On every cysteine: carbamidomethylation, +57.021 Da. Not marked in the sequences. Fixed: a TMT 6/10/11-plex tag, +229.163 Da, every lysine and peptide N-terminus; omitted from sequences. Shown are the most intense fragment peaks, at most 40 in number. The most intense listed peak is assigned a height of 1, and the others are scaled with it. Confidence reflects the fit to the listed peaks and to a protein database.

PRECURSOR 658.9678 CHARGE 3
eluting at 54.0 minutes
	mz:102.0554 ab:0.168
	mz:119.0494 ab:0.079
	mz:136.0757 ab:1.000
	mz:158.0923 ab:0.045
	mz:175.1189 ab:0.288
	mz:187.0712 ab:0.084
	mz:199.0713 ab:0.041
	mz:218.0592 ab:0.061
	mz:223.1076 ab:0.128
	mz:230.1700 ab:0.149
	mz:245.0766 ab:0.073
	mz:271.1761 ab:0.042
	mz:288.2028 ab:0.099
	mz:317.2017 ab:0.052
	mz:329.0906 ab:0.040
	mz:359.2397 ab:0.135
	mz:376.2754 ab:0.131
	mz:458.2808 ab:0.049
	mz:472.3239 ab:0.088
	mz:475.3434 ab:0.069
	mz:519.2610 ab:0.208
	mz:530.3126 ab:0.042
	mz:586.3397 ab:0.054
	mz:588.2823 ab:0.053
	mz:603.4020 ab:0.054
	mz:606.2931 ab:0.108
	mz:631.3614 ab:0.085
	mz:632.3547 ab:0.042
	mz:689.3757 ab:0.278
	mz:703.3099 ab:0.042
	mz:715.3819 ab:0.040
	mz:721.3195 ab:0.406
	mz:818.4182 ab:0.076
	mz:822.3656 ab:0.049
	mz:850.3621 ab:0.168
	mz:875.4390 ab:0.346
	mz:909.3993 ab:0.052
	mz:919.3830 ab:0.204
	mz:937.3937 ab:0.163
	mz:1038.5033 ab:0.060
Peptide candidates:
* SSDSDESYGEGCIALR, high, 99%
Theoretical neutral mass: 1973.8839 Da; Precursor mass error: -1.2 ppm; Intensity explained: 85%; Bond coverage: 14 of 15; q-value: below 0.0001; Protein: Phosphatidylinositol 3,4,5-trisphosphate 5-phosphatase 1 (Inpp5d, Q9ES52); Position in protein: 811-826; Organism: Mus musculus; Neutral mass: 1973.882 Da
Explained peaks:
	mz:102.0554 ab:0.168 immonium E
	mz:119.0494 ab:0.079 unassigned
	mz:136.0757 ab:1.000 immonium Y
	mz:158.0923 ab:0.045 y1-NH3
	mz:175.1189 ab:0.288 y1
	mz:187.0712 ab:0.084 internal GE
	mz:199.0713 ab:0.041 unassigned
	mz:218.0592 ab:0.061 internal GC
	mz:223.1076 ab:0.128 unassigned
	mz:230.1700 ab:0.149 tag ion
	mz:245.0766 ab:0.073 internal DE
	mz:271.1761 ab:0.042 y2-NH3
	mz:288.2028 ab:0.099 y2
	mz:317.2017 ab:0.052 b1
	mz:329.0906 ab:0.040 unassigned
	mz:359.2397 ab:0.135 y3
	mz:376.2754 ab:0.131 unassigned
	mz:458.2808 ab:0.049 unassigned
	mz:472.3239 ab:0.088 y4
	mz:475.3434 ab:0.069 unassigned
	mz:519.2610 ab:0.208 b3
	mz:530.3126 ab:0.042 unassigned
	mz:586.3397 ab:0.054 unassigned
	mz:588.2823 ab:0.053 b4-H2O
	mz:603.4020 ab:0.054 unassigned
	mz:606.2931 ab:0.108 b4
	mz:631.3614 ab:0.085 unassigned
	mz:632.3547 ab:0.042 y5
	mz:689.3757 ab:0.278 y6
	mz:703.3099 ab:0.042 b5-H2O
	mz:715.3819 ab:0.040 unassigned
	mz:721.3195 ab:0.406 b5
	mz:818.4182 ab:0.076 y7
	mz:822.3656 ab:0.049 a6
	mz:850.3621 ab:0.168 b6
	mz:875.4390 ab:0.346 y8
	mz:909.3993 ab:0.052 a7
	mz:919.3830 ab:0.204 b7-H2O
	mz:937.3937 ab:0.163 b7
	mz:1038.5033 ab:0.060 y9

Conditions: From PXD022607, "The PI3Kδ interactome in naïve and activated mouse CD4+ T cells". This sample is of Mus musculus origin. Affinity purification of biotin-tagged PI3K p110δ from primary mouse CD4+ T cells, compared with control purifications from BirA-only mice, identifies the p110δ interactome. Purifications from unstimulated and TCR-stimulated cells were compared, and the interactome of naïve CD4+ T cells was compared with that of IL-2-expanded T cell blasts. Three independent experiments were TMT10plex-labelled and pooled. enzyme=trypsin. The spectra come from Q Exactive Plus, and fragmentation was by HCD.